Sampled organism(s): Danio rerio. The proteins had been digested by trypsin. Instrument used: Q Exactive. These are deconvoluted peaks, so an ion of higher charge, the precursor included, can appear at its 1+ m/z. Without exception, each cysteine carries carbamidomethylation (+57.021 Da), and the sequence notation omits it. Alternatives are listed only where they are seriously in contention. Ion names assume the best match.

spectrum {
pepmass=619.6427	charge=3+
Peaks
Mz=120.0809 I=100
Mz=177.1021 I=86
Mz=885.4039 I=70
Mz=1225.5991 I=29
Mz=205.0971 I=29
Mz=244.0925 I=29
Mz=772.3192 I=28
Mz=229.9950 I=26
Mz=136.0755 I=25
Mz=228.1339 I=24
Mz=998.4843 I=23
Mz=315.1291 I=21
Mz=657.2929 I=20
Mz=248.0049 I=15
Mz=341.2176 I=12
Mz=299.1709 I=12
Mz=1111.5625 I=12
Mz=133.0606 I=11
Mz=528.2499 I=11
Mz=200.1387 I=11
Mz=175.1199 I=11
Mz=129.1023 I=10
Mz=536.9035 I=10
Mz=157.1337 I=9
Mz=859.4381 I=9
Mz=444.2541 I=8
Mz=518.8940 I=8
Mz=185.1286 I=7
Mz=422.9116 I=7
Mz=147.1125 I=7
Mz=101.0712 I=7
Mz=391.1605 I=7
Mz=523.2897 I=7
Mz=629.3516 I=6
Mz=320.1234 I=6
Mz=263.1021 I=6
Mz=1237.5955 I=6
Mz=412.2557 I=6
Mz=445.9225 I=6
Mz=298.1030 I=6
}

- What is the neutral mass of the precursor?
  1855.906 Da; that is (m/z − 1.00728) times 3.

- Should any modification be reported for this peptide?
  Negative.

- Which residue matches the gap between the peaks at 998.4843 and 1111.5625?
  That is a gap of 113.0782, so it matches leucine or isoleucine (L/I) (residue mass 113.0841).

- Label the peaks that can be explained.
  y1 175.1199, y4 528.2499, y5 657.2929, y6 772.3192, y7 885.4039, y8 998.4843, y9 1111.5625, y10 1225.5991, b2 205.0971, b3 320.1234, b8 859.4381, a2 177.1021, int AI-28 157.1337, int AI 185.1286, int IN-28 200.1387, int IN 228.1339, int DQ 244.0925, int FD 263.1021, int AIN 299.1709, int DQA 315.1291, int INL 341.2176, int FDQ 391.1605, int AINL 412.2557, immonium Q 101.0712, immonium F 120.0809

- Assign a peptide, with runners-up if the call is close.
  GFDQAINLILDESHER
Conf.: 99%

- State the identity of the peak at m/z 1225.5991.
  m/z 1225.5991 is assigned as y10, that is, the last 10 residues (NLILDESHER), charge 1+.

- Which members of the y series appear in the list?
  y1, y4, y5, y6, y7, y8, y9 and y10.

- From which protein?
  U6 snRNA-associated Sm-like protein LSm8 (lsm8, E7EZ02), residues 29 to 44.